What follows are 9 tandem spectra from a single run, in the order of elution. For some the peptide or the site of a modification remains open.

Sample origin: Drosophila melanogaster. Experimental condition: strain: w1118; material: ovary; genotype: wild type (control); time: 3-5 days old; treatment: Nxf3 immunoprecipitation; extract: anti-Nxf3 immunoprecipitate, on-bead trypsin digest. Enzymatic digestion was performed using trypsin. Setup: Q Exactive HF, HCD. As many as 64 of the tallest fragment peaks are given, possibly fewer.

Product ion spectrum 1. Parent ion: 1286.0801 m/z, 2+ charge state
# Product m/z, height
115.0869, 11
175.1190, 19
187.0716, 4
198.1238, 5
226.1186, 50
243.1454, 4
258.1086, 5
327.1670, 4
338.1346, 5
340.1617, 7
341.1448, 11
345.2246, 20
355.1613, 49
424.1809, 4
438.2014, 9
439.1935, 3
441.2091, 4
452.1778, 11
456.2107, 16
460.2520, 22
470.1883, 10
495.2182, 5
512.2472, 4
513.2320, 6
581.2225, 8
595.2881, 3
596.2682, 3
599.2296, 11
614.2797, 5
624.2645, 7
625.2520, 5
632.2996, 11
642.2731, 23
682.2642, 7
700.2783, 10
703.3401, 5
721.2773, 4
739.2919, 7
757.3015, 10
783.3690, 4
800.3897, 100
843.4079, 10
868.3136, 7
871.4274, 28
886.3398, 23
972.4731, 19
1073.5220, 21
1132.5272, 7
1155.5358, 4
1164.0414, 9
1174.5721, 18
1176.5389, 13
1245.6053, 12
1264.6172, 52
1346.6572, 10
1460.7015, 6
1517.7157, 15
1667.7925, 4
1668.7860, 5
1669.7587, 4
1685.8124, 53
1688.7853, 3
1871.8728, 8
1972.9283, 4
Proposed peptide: EDPQETGEPAGNTATTTAPAGDDAVR (confidence 99%)
Mass error: +3.4 ppm; Precursor neutral mass: 2570.146 Da
Peak annotations:
175.12 → y1
345.22 → y3
460.25 → y4
632.30 → y6
703.34 → y7
800.39 → y8
871.43 → y9
972.47 → y10
1073.52 → y11
1174.57 → y12
1245.61 → y13
1346.66 → y14
1460.70 → y15
1517.72 → y16
1685.81 → y18
843.41 → y18^2
1871.87 → y20
1972.93 → y21
1164.04 → y24^2
470.19 → b4
599.23 → b5
700.28 → b6
757.30 → b7
886.34 → b8
783.37 → y8-17
1667.79 → y18-18
1668.79 → y18-17
1155.54 → y24-17^2
452.18 → b4-18
581.22 → b5-18
682.26 → b6-18
739.29 → b7-18
187.07 → internal GE
198.12 → internal PQ-28
226.12 → internal PQ
258.11 → internal QE
340.16 → internal PAGN
341.14 → internal DPQ
355.16 → internal PQE
441.21 → internal PAGNT
456.21 → internal PQET
512.25 → internal PAGNTA
513.23 → internal PQETG
642.27 → internal PQETGE

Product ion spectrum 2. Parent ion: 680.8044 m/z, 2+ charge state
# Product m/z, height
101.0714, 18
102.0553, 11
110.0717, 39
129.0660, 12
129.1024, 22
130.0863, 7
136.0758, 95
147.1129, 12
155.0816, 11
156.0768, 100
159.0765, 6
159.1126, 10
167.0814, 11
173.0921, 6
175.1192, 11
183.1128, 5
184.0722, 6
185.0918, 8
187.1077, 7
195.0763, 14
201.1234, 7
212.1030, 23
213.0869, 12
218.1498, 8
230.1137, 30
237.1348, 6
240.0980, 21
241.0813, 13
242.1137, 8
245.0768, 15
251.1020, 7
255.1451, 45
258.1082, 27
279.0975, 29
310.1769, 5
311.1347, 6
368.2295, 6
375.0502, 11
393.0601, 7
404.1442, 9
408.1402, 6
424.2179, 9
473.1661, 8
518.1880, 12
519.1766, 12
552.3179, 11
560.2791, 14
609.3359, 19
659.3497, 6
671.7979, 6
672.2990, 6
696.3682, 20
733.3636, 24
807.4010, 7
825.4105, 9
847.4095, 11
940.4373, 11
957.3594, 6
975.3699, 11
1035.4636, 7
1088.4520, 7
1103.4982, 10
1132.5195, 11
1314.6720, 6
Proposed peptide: NNPGMNPAEFNR (confidence 90%)
Mass error: -3.5 ppm; Precursor neutral mass: 1359.594 Da
Peak annotations:
175.12 → y1
733.36 → y6
847.41 → y7
1035.46 → y9
1132.52 → y10
671.80 → parent-18^2
672.30 → parent-17^2
102.06 → imm. E

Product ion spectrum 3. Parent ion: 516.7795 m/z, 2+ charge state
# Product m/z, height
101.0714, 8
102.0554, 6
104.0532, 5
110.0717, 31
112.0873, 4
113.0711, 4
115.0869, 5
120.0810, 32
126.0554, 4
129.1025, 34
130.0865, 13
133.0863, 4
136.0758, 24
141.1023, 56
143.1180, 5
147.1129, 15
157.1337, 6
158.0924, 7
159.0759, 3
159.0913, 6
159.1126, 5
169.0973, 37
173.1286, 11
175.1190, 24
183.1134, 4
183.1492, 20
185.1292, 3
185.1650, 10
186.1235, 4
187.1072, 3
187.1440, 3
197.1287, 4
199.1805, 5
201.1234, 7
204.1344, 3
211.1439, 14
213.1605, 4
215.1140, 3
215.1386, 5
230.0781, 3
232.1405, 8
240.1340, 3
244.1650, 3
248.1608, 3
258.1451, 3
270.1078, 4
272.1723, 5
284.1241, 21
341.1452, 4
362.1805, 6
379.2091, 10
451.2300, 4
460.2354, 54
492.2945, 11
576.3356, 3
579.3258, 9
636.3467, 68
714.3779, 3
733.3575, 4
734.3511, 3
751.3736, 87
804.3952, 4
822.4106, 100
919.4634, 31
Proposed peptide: IPADGSLFGR (confidence 99%)
Mass error: +4.3 ppm; Precursor neutral mass: 1031.544 Da
Peak annotations:
175.12 → y1
232.14 → y2
379.21 → y3
492.29 → y4
579.33 → y5
636.35 → y6
751.37 → y7
822.41 → y8
919.46 → y9
460.24 → y9^2
211.14 → b2
158.09 → y1-17
215.11 → y2-17
362.18 → y3-17
733.36 → y7-18
734.35 → y7-17
804.40 → y8-18
451.23 → y9-18^2
183.15 → a2
141.10 → internal PA-28
169.10 → internal PA
173.13 → internal SL-28
183.11 → internal SL-18
201.12 → internal SL
240.13 → internal GSL-18
258.15 → internal GSL
284.12 → internal PAD
341.15 → internal PADG
112.09 → imm. R-17
120.08 → imm. F

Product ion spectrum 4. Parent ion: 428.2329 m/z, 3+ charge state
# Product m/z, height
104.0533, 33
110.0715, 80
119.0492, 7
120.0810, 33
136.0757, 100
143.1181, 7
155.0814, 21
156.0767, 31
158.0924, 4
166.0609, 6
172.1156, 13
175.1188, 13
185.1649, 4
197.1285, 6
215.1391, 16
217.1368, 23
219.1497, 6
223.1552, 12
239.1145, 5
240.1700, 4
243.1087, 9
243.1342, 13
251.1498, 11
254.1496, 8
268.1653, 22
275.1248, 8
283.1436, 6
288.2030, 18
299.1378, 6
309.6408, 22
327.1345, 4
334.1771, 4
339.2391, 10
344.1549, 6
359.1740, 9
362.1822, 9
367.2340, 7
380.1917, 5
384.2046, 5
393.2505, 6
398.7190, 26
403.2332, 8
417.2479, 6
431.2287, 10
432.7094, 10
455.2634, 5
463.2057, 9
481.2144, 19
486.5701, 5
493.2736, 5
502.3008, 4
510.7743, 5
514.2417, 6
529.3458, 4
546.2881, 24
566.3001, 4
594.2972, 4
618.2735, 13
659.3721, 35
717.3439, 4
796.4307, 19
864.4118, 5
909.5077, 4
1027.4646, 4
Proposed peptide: MLEIHIEELR (confidence 99%)
Mass error: +1.4 ppm; Precursor neutral mass: 1281.677 Da
Peak annotations:
175.12 → y1
288.20 → y2
417.25 → y3
546.29 → y4
659.37 → y5
796.43 → y6
398.72 → y6^2
909.51 → y7
455.26 → y7^2
158.09 → y1-17
510.77 → y8-18^2
217.14 → a2
362.18 → internal EIH-18
380.19 → internal EIH
493.27 → internal LEIH
104.05 → imm. M
110.07 → imm. H

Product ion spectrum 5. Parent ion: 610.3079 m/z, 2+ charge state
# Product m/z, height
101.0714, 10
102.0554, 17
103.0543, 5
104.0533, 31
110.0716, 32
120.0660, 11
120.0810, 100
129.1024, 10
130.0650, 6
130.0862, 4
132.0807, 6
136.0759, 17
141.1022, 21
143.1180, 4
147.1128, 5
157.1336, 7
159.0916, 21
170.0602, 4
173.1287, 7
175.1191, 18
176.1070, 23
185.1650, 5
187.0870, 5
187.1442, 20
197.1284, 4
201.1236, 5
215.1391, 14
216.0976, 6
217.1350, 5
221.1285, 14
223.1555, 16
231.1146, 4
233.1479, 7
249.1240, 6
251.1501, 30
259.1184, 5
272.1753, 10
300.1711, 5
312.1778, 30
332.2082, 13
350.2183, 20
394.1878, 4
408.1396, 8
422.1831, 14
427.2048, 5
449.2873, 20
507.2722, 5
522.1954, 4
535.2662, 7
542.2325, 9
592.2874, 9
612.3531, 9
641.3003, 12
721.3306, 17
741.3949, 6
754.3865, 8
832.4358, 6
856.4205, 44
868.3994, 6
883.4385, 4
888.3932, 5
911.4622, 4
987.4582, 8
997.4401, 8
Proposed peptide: TGGLMELDDLR (confidence 45%)
Precursor neutral mass: 1218.601 Da
Peak annotations:
175.12 → y1
216.10 → b3
102.06 → imm. E
104.05 → imm. M

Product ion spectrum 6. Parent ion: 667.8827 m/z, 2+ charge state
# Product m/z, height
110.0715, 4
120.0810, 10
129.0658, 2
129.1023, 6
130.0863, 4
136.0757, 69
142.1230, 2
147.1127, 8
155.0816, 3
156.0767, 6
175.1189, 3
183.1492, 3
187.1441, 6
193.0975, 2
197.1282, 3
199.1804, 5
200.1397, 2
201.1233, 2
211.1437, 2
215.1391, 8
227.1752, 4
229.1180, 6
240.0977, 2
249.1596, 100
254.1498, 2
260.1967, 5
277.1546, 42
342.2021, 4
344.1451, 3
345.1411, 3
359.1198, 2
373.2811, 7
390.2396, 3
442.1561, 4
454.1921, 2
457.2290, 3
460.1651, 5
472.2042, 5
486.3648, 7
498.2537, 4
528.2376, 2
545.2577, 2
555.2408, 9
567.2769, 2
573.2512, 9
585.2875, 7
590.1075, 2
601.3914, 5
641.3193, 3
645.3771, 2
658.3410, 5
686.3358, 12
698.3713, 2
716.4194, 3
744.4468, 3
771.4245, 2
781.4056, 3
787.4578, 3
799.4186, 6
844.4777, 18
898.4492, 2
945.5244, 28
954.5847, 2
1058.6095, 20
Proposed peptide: YIITGADDLLIK (confidence 99%)
Mass error: +1.1 ppm; Precursor neutral mass: 1333.751 Da
Peak annotations:
147.11 → y1
260.20 → y2
373.28 → y3
486.36 → y4
601.39 → y5
716.42 → y6
787.46 → y7
844.48 → y8
945.52 → y9
1058.61 → y10
277.15 → b2
390.24 → b3
129.10 → y1-18
130.09 → y1-17
249.16 → a2
129.07 → internal GA
187.14 → internal IT-28
197.13 → internal IT-18
199.18 → internal II-28
201.12 → internal DL-28
215.14 → internal IT
227.18 → internal II
229.12 → internal DL
342.20 → internal DLL
344.15 → internal DDL
345.14 → internal TGAD
359.12 → internal GADD
457.23 → internal DDLL
136.08 → imm. Y

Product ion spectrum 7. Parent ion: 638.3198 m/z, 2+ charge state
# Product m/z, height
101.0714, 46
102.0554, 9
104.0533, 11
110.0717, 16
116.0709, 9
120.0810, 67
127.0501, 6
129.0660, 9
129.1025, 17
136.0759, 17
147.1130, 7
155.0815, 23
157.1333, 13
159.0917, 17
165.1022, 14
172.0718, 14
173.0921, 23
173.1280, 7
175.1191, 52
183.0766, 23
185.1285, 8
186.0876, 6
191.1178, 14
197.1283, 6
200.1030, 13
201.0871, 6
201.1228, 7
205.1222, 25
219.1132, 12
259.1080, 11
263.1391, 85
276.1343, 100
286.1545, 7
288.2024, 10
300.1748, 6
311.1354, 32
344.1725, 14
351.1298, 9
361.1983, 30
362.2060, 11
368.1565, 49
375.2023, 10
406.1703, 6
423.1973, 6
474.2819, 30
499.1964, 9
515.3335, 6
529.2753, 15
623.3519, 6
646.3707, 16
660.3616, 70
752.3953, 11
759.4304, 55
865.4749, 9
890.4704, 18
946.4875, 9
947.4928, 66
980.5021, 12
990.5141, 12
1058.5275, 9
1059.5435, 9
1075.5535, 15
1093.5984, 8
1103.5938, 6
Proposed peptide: EAQGMVWLWR (confidence 99%)
Mass error: +1.6 ppm; Precursor neutral mass: 1274.625 Da
Peak annotations:
175.12 → y1
361.20 → y2
474.28 → y3
660.36 → y4
759.43 → y5
890.47 → y6
947.49 → y7
1075.55 → y8
201.09 → b2
344.17 → y2-17
1058.53 → y8-17
183.08 → b2-18
311.14 → b3-18
368.16 → b4-18
499.20 → b5-18
102.06 → a1
173.09 → a2
186.09 → internal QG
200.10 → internal AQ
286.15 → internal VW
101.07 → imm. Q
104.05 → imm. M
159.09 → imm. W

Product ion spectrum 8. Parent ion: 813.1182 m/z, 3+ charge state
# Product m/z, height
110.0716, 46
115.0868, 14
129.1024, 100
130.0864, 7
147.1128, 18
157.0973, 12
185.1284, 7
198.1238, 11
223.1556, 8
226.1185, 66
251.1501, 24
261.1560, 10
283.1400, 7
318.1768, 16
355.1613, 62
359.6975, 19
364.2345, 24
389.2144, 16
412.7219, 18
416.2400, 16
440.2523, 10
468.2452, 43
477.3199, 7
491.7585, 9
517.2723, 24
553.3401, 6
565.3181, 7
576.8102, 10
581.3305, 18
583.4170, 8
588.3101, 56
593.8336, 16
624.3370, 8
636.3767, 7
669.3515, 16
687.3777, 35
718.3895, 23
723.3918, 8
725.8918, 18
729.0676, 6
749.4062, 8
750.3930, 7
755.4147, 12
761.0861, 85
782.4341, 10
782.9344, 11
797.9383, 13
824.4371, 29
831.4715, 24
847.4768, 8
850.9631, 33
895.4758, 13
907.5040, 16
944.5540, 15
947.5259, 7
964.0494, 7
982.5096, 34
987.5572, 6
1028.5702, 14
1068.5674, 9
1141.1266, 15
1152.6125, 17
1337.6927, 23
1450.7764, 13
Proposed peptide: GVPQEIIHLIGQGISAHVAGAAGNK (confidence 99%)
Mass error: +3.7 ppm; Precursor neutral mass: 2436.333 Da
Peak annotations:
147.11 → y1
261.16 → y2
318.18 → y3
389.21 → y4
517.27 → y6
588.31 → y7
687.38 → y8
824.44 → y9
412.72 → y9^2
895.48 → y10
982.51 → y11
491.76 → y11^2
1152.61 → y13
576.81 → y13^2
1337.69 → y15
669.35 → y15^2
1450.78 → y16
725.89 → y16^2
782.43 → y17^2
850.96 → y18^2
907.50 → y19^2
964.05 → y20^2
1028.57 → y21^2
1141.13 → y23^2
761.09 → y23^3
157.10 → b2
624.34 → b6
987.56 → b9
130.09 → y1-17
129.10 → a2
198.12 → internal PQ-28
223.16 → internal IH-28
226.12 → internal PQ
251.15 → internal IH
355.16 → internal PQE
364.23 → internal IIH
468.25 → internal PQEI
477.32 → internal IIHL
581.33 → internal PQEII
718.39 → internal PQEIIH
110.07 → imm. H
782.93 → y17^2 13C

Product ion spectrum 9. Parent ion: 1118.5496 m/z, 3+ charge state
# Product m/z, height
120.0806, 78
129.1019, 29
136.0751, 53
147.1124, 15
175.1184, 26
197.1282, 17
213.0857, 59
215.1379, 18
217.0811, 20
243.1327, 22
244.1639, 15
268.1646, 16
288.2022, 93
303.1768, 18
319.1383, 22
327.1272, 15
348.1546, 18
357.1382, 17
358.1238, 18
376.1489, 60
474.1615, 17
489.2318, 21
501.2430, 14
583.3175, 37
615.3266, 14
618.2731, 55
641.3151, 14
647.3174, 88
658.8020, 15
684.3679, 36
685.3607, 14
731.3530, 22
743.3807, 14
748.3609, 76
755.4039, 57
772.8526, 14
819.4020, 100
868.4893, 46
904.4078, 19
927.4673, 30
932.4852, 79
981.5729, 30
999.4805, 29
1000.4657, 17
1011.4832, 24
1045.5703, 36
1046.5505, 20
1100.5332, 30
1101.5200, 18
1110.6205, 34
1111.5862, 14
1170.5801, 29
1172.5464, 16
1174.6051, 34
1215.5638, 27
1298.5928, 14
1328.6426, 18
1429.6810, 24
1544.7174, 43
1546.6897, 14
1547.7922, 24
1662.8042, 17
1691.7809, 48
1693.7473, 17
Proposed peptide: TDSAPFREPVDTIDFPDYLEIIATPM[Oxidation]DLR (confidence 98%)
Mass error: +2.9 ppm; Precursor neutral mass: 3352.627 Da
Peak annotations:
175.12 → y1
288.20 → y2
647.32 → y5
748.36 → y6
819.40 → y7
932.49 → y8
1045.57 → y9
1174.61 → y10
217.08 → b2
904.41 → b8
501.24 → b9^2
1100.53 → b10
1215.56 → b11
658.80 → b12^2
1429.68 → b13
1544.72 → b14
772.85 → b14^2
1691.78 → b15
583.32 → y5-64
684.37 → y6-64
755.40 → y7-64
868.49 → y8-64
981.57 → y9-64
1547.79 → y13-18
357.14 → b4-18
1298.59 → b12-18
197.13 → internal PV
213.09 → internal PD
215.14 → internal TI
243.13 → internal LE
376.15 → internal PDY
489.23 → internal PDYL
618.27 → internal PDYLE
641.32 → internal PVDTID
120.08 → imm. F
136.08 → imm. Y